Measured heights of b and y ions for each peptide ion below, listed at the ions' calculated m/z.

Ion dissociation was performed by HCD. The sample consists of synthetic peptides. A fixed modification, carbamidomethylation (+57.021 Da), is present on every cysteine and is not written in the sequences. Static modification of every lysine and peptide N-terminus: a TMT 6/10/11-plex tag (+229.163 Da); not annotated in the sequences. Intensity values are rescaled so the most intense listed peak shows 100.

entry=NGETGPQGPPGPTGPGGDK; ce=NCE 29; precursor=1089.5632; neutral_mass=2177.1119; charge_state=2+
344.21 [13] [b1]
376.28 [83] [y1]
401.23 [6] [b2]
491.30 [8] [y2]
530.28 [32] [b3]
548.32 [8] [y3]
604.83 [24] [y11^2]
605.35 [10] [y4]
631.32 [30] [b4]
633.34 [6] [y12^2]
688.35 [36] [b5]
702.40 [36] [y5]
745.89 [10] [y14^2]
759.42 [39] [y6]
774.40 [9] [y15^2]
785.40 [6] [b6]
824.93 [5] [y16^2]
860.47 [6] [y7]
913.46 [64] [b7]
917.96 [6] [y18^2]
957.52 [36] [y8]
970.48 [100] [b8]
1014.54 [24] [y9]
1067.53 [31] [b9]
1111.59 [47] [y10]
1164.58 [3] [b10]
1208.65 [85] [y11]
1221.61 [25] [b11]
1265.67 [59] [y12]
1393.73 [3] [y13]
1419.71 [15] [b13]
1476.73 [14] [b14]
1490.78 [19] [y14]
1547.80 [17] [y15]
1630.80 [4] [b16]
1648.85 [13] [y16]
1687.82 [2] [b17]
1777.89 [1] [y17]
1802.85 [27] [b18]
1834.91 [4] [y18]

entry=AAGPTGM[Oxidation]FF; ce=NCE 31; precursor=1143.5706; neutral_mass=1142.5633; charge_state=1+
301.21 [74] [b1]
313.15 [13] [y2]
372.24 [100] [b2]
429.27 [75] [b3]
526.32 [10] [b4]
627.37 [47] [b5]
684.39 [80] [b6]
715.31 [15] [y6]
772.33 [11] [y7]
831.42 [31] [b7]
978.49 [14] [b8]

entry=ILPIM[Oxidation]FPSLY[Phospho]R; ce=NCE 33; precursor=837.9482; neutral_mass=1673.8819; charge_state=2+
175.12 [14] [y1]
343.25 [71] [b1]
418.15 [3] [y2]
456.34 [100] [b2]
531.23 [2] [y3]
553.39 [3] [b3]
610.28 [3] [y9^2]
618.26 [2] [y4]
666.48 [13] [b4]
666.82 [5] [y10^2]
715.32 [21] [y5]
813.51 [8] [b5]
862.39 [11] [y6]
960.58 [7] [b6]
1009.42 [4] [y7]
1219.56 [31] [y9]
1257.75 [2] [b9]
1332.64 [10] [y10]
1500.78 [2] [b10]

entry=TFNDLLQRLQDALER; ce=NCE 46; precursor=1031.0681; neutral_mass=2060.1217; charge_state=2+
175.12 [91] [y1]
304.16 [10] [y2]
331.22 [35] [b1]
417.25 [5] [y3]
478.29 [13] [b2]
488.28 [79] [y4]
592.33 [14] [b3]
603.31 [7] [y5]
609.35 [6] [b8^2]
677.89 [3] [y11^2]
707.36 [100] [b4]
731.37 [5] [y6]
787.43 [7] [b11^2]
792.43 [4] [y13^2]
820.44 [32] [b5]
844.45 [7] [y7]
933.52 [17] [b6]
1061.58 [6] [b7]